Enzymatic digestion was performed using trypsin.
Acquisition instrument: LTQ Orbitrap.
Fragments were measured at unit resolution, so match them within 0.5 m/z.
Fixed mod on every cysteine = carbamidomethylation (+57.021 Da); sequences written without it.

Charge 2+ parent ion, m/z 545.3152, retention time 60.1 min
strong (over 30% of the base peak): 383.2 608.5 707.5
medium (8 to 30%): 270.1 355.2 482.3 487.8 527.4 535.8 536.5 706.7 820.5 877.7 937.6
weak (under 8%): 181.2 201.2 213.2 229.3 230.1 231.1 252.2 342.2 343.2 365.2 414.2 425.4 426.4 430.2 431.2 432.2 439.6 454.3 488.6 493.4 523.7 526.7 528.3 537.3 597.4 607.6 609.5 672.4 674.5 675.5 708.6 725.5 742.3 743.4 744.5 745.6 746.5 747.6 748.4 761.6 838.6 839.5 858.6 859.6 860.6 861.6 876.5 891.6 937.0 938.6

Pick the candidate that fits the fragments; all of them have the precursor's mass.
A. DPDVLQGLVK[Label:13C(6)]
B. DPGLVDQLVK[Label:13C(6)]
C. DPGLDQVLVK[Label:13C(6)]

B, sequence DPGLVDQLVK[Label:13C(6)]. Tally of matched b and y ions: 9 for A, 17 for B and 13 for C.

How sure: 99%
Fragment matches:
ion	m/z
b2	213.2
b3	270.1
a4	355.2
b4	383.2
b5	482.3
y9^2	487.8
y4	493.4
parent-H2O^2	536.5
b6	597.4
y5	608.5
y5 M+1	609.5
y6	707.5
y6 M+1	708.6
b7	725.5
y7 or b8-H2O	820.5
b8	838.6
b8 M+1	839.5
y8-NH3	860.6
y8	877.7
b9	937.6
b9 M+1	938.6